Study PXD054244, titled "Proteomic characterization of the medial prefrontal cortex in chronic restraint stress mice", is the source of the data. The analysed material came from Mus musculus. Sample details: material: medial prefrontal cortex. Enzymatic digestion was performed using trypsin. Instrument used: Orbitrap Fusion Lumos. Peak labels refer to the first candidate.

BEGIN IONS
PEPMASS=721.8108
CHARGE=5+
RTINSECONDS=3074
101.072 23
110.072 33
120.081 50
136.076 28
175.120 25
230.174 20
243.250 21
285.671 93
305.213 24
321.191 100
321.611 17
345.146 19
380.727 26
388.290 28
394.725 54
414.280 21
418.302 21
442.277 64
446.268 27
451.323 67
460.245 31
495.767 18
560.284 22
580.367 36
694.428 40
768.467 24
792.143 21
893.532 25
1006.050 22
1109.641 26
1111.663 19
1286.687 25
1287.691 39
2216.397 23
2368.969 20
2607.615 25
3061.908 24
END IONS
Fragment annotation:
451.32 → y1
580.37 → y2
442.28 → b1
285.67 → b2²⁺
321.19 → b3²⁺
394.73 → b4²⁺
460.25 → b5²⁺
495.77 → b6²⁺
560.28 → b7²⁺
414.28 → a1
101.07 → immonium Q
110.07 → immonium H
120.08 → immonium F
Candidate: [+304.2071]-HQAFMAELASNK[+304.2071]EWLDK[+304.2071]IEK[+304.2071], good, 90%
Chemical formula: C139[13C]28H266N32[15N]8O44S; Monoisotopic mass: 3604.0230 Da; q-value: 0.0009; Measured neutral mass: 3604.018 Da